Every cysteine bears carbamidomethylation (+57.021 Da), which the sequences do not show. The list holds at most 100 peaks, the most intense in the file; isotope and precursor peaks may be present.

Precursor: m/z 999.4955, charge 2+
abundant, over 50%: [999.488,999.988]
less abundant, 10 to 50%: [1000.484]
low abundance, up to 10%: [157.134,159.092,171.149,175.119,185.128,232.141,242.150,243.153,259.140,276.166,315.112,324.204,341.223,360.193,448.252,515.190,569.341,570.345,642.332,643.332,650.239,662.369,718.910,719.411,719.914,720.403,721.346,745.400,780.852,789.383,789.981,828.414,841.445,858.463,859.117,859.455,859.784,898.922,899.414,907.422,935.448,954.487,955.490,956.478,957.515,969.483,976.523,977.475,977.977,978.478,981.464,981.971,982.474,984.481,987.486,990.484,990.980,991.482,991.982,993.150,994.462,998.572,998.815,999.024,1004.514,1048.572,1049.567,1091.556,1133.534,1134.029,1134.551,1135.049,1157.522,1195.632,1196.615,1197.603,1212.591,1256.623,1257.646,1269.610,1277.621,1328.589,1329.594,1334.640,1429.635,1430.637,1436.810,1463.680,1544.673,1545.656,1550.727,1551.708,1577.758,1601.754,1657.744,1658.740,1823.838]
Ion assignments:
ion	m/z
y1	175.119
y2	276.166
y4	448.252
y7	721.346
y8	907.422
y9	994.462
y10	1157.522
y12	1328.589
y13	1429.635
y14	1544.673
y15	1657.744
b2	185.128
b3	341.223
b5	569.341
b8	841.445
b9	1004.514
b10	1091.556
b11	1277.621
b12	1334.640
b14	1550.727
b17	1823.838
y2-NH3	259.140
y3-NH3	360.193
y16-NH3++	898.922
b3-NH3	324.204
b9-NH3	987.486
a2	157.134
a9	976.523
p-H2O++	990.484
p++	999.488
W immonium	159.092
b5 isotope	570.345
p-H2O++ isotope	990.980
p-H2O++ 2nd isotope	991.482
p-H2O++ 3rd isotope	991.982
p++ isotope	999.988
p++ 2nd isotope	1000.484
y12 isotope	1329.594
y13 isotope	1430.637
y15 isotope	1658.740
Peptide: ALRLDTGNYSWGSEATTR (99%)
Modifications: none
Formula: C85H132N26O30
Mass error: +8.1 ppm
Explained intensity: 80%
Taxon: Arabidopsis thaliana
Neutral mass: 1996.976 Da

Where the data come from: Taxonomy: Arabidopsis thaliana. Conditions of this sample: strain: Columbia-0; material: germinating seeds; genotype: wild type; extract: total protein, chloroform/methanol precipitation, tryptic digest. Proteins were cut into peptides with trypsin. Recorded with HCD fragmentation (instrument: Q Exactive HF).